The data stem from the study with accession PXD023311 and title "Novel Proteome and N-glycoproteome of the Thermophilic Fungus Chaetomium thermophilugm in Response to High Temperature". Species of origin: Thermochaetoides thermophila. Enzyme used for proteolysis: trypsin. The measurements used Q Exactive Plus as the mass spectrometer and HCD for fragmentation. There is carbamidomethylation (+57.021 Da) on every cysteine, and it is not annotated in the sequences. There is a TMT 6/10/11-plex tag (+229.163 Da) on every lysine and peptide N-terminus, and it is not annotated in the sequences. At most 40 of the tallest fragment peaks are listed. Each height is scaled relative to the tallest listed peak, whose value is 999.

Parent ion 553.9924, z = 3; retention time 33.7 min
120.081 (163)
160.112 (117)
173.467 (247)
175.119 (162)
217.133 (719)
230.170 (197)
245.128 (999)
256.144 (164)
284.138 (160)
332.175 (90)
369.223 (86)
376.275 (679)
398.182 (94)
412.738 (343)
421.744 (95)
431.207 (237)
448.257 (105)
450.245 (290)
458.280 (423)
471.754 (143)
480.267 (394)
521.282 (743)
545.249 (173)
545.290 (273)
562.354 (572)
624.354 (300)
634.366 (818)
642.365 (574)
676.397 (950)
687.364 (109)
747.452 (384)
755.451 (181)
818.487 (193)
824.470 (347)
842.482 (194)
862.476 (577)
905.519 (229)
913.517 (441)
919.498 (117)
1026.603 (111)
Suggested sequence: EVPSLSALLAFQR
Confidence: 99%
Modified residues: only the fixed ones | Chemical formula: C73[13C]4H127N18[15N]O21 | Theoretical neutral mass: 1658.9558 Da | Error: -0.3 ppm | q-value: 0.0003 | Precursor neutral mass: 1658.955 Da
Annotated peaks:
120.08  Imm-F
175.12  y1
230.17  whole tag
450.25  y3
458.28  b2
521.28  y4
624.35  b4-H2O
634.37  y5
642.37  b4
747.45  y6
755.45  b5
818.49  y7
824.47  b6-H2O
842.48  b6
905.52  y8
913.52  b7
1026.60  b8